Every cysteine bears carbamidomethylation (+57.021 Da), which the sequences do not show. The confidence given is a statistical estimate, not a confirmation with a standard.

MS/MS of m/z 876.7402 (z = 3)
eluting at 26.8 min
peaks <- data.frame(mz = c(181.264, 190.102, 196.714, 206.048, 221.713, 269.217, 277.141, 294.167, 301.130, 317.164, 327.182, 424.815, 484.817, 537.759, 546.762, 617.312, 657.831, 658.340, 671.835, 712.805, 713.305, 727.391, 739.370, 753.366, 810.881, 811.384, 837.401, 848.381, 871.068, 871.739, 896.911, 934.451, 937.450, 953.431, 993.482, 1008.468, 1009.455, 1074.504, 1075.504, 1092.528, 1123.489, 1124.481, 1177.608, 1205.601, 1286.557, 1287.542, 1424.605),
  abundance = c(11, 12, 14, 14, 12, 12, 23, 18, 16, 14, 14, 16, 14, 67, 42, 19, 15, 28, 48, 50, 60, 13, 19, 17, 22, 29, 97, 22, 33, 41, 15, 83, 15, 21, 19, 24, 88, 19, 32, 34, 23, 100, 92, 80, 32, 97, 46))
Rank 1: HRNPQSVDGTIHYDGNGYHFTGR - fairly high, 90%
Chemical formula: C113H162N38O36
Intensity explained: 51%
Protein: Candidate beta-1,3-glucanase Glycoside hydrolase family 16 (Fjoh_4177, A5FC91)
Position in protein: 169-191
Taxon: Flavobacterium johnsoniae
Matched peaks:
| m/z | ion |
|---|---|
| 277.141 | b2-NH3 |
| 294.167 | b2 |
| 301.130 | internal HY |
| 317.164 | b5^2+ |
| 537.759 | b10-H2O^2+ |
| 546.762 | b10^2+ |
| 617.312 | y5 |
| 671.835 | b12^2+ |
| 753.366 | b13^2+ |
| 810.881 | b14^2+ |
| 811.384 | b14^2+ isotope |
| 837.401 | y7 |
| 871.068 | precursor-NH3^3+ |
| 934.451 | b8 |
| 1008.468 | y9 |
| 1074.504 | b10-H2O |
| 1092.528 | b10 |
| 1123.489 | y10 |
| 1177.608 | a11 |
| 1205.601 | b11 |
| 1286.557 | y11 |

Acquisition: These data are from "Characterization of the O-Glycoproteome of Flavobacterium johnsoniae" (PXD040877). Material from Flavobacterium johnsoniae UW101 was analysed. Digestion protease: trypsin. For these measurements the instrument was Orbitrap Fusion Lumos.